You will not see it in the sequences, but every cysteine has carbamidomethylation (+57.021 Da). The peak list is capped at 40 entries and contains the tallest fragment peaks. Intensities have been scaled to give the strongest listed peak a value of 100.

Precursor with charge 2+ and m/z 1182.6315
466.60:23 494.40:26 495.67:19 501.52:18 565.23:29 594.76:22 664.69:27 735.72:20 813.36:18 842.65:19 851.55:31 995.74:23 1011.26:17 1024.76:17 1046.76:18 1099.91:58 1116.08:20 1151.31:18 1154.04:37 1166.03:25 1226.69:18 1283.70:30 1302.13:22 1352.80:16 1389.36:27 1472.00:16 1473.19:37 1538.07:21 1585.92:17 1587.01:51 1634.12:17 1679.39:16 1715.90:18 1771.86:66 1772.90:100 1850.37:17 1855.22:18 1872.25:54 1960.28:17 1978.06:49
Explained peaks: {"a5": 466.60, "b5": 494.40, "y5": 501.52, "y6": 664.69, "y8": 995.74, "b11-H2O": 1046.76, "y10": 1154.04, "y11-NH3": 1283.70, "b14-NH3": 1352.80, "y13": 1472.00, "y14": 1585.92, "y16": 1771.86, "b18-NH3": 1960.28}
Candidate peptides:
1) VPIALVGENGNFASW[Dioxidation]LYIAAVK: long shot, 35%

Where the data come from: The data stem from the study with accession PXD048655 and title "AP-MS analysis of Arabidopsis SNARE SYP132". Sample origin: Arabidopsis thaliana. The sample: material: plasma membrane fraction, GFP-trap co-immunoprecipitate. The proteins had been digested by trypsin. MS instrument: LTQ Orbitrap Elite | fragmentation: CID. Expect fragment mass errors of up to 0.5 m/z.